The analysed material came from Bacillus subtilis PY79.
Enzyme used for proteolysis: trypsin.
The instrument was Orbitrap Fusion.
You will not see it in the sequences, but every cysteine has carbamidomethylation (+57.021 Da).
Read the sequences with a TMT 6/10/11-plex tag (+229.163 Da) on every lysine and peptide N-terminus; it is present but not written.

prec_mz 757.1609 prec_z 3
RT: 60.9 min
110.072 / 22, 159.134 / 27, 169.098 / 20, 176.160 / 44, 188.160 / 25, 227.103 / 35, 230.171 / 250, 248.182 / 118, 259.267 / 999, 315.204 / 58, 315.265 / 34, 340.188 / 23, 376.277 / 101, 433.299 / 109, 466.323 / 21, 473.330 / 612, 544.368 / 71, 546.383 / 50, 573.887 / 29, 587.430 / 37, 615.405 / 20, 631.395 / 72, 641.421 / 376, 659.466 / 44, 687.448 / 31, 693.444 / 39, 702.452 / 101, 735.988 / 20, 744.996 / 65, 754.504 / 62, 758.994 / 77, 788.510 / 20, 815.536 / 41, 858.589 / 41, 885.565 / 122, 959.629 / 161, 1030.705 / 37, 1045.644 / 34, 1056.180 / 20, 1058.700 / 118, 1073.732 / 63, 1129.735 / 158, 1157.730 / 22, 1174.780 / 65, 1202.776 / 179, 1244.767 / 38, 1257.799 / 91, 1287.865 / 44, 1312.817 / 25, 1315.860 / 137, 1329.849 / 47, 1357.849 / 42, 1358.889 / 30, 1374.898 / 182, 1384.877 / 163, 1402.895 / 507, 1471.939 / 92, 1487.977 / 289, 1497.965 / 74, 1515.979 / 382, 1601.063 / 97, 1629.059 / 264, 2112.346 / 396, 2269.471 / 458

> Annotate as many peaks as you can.
whole tag	230.171
y1	376.277
y2	473.330
y3	544.368
b1	587.430
y4	641.421
y5	754.504
b3	1073.732
a4	1174.780
b4	1202.776
a5	1287.865
b5	1315.860
a6	1374.898
b6-H2O	1384.877
b6	1402.895
a7	1487.977
b7-H2O	1497.965
b7	1515.979
a8	1601.063
b8	1629.059
p	2269.471

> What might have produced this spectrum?
KKEELSLLPAPK (confident, 99%)
Probably co-isolated: KLSATVAQQPELIGK, 3+, precursor 757.47. Ions: y2 433.299, y3 546.383, y4 659.466, y5 788.510, b4 858.589, y6 885.565, b5 959.629, b6 1058.700, b7 1129.735, b8 1257.799